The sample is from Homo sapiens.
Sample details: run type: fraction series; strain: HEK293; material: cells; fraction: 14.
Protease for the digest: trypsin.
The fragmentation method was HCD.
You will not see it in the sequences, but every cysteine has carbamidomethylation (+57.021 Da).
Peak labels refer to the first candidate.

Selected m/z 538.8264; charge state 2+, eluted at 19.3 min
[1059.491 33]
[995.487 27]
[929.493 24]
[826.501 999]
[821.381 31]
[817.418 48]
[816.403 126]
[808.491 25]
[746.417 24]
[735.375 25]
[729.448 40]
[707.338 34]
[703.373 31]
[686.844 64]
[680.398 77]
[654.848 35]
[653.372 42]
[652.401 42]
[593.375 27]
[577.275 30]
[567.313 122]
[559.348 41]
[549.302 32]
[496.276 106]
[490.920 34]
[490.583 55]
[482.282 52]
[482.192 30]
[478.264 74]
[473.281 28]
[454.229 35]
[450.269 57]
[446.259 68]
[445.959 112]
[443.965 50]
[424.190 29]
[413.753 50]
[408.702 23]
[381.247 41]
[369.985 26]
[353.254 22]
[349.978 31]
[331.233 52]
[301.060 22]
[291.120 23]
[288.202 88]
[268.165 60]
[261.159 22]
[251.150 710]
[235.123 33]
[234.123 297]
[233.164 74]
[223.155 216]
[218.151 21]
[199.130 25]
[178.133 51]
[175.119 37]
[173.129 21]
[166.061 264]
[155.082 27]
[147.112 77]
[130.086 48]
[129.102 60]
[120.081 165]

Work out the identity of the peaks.
y1	147.112
y3	331.233
y4	446.259
y5	559.348
y7	729.448
y8	826.501
y8++	413.753
y9++	482.282
b2	251.150
b7	746.417
y1-H2O	129.102
y1-NH3	130.086
y8-H2O	808.491
y9-H2O++	473.281
a2	223.155
internal PG	155.082
internal PGI	268.165
internal PGII	381.247
internal PGIID	496.276
internal PGIIDA	567.313

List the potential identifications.
LHPGIIDAIK
Chance of being right: 99%

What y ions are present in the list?
y1, y3, y4, y5, y7, y8 and y9.

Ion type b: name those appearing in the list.
b2 and b7.

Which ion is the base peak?
m/z 826.501 is assigned as y8, that is, the last 8 residues (PGIIDAIK), charge 1+.

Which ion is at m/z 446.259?
The peak at m/z 446.259 comes from y4, that is, the last 4 residues (DAIK), charge 1+.